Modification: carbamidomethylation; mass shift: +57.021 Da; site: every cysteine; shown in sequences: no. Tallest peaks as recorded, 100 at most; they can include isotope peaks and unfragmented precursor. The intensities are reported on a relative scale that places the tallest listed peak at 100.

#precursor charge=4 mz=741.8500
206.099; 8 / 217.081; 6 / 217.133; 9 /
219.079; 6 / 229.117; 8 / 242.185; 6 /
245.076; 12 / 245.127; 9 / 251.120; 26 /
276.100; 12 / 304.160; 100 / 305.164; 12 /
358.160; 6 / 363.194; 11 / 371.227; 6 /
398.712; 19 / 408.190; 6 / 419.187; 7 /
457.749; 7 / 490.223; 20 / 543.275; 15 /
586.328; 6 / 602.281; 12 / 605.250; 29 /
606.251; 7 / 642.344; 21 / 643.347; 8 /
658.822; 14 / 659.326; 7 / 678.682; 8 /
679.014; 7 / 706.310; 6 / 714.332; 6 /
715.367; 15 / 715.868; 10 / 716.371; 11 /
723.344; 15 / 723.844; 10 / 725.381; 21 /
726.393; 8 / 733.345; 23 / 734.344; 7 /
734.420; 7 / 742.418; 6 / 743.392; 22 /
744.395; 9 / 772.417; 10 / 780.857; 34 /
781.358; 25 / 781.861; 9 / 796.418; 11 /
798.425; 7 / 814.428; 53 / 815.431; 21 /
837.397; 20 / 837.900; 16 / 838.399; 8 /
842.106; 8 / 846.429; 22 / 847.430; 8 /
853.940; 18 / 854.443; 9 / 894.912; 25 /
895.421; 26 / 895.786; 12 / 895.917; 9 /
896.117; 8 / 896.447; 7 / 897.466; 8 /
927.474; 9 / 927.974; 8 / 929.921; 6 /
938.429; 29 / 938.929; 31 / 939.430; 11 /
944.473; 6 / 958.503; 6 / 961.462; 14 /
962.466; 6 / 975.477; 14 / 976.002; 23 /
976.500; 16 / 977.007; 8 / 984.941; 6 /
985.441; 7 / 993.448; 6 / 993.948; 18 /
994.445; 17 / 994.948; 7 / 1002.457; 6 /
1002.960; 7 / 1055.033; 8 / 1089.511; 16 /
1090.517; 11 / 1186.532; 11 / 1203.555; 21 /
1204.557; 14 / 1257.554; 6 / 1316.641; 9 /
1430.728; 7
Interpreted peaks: int(DE-CO) = 217.081; int(AM[+15.9949]) = 219.079; int(DL) = 229.117; b(2) = 242.185; int(DE) = 245.076; int(M[+15.9949]Q) = 276.100; y(2) = 304.160; y(2) iso1 = 305.164; int(LDE) = 358.160; b(7)-H2O 2+ = 363.194; b(3) = 371.227; b(8)-H2O 2+ = 398.712; y(3) = 419.187; y(4) = 490.223; b(5) = 543.275; y(10) 2+ = 602.281; y(5) = 605.250; y(5) iso1 = 606.251; b(6) = 642.344; b(6) iso1 = 643.347; y(11) 2+ = 658.822; y(11) 2+ iso1 = 659.326; y(12)-H2O 2+ = 714.332; y(12) 2+ = 723.344; y(12) 2+ iso1 = 723.844; b(7)-H2O = 725.381; y(6) = 733.345; y(6) iso1 = 734.344; y(13) 2+ = 780.857; y(13) 2+ iso1 = 781.358; y(13) 2+ iso2 = 781.861; b(8)-H2O = 796.418; b(8) = 814.428; b(8) iso1 = 815.431; y(14) 2+ = 837.397; y(14) 2+ iso1 = 837.900; y(14) 2+ iso2 = 838.399; y(7) = 846.429; y(7) iso1 = 847.430; y(15) 2+ = 894.912; y(15) 2+ iso1 = 895.421; y(15) 2+ iso2 = 895.917; b(9)-CH4SO = 897.466; b(17)-NH3 2+ = 929.921; b(17) 2+ = 938.429; b(17) 2+ iso1 = 938.929; b(17) 2+ iso2 = 939.430; b(9) = 961.462; b(9) iso1 = 962.466; y(8) = 975.477; y(17)-H2O 2+ = 993.448; y(17)-NH3 2+ = 993.948; y(17)-NH3 2+ iso1 = 994.445; y(17)-NH3 2+ iso2 = 994.948; y(17) 2+ = 1002.457; y(17) 2+ iso1 = 1002.960; b(10) = 1089.511; b(10) iso1 = 1090.517; y(10)-NH3 = 1186.532; y(10) = 1203.555; y(10) iso1 = 1204.557; y(11) = 1316.641
Candidate: KLEGDVTAM[+15.9949]QSDLDELNNELKDADER
Match confidence: high
Modifications: oxidation on M9 | Calculated monoisotopic mass: 2963.3666 Da | Mass error: +1.5 ppm | Matched intensity: 73% | Neutral mass: 2963.371 Da

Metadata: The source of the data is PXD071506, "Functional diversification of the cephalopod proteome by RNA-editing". Organisms in this study: Homo sapiens and Doryteuthis pealeii. The study examines how extensive ADAR-mediated RNA editing (protein recoding) in the squid Doryteuthis pealeii reshapes the proteome, covering protein abundance, stability, subcellular localization, post-translational modifications and enzyme activity. It uses multi-protease abundance proteomics, phosphoproteomics and solvent-shift assays, with follow-up functional work on edited variants of the E3 ligase MARCHF5. Enzyme used for proteolysis: trypsin. Fragmentation: HCD; instrument: Orbitrap Exploris 480.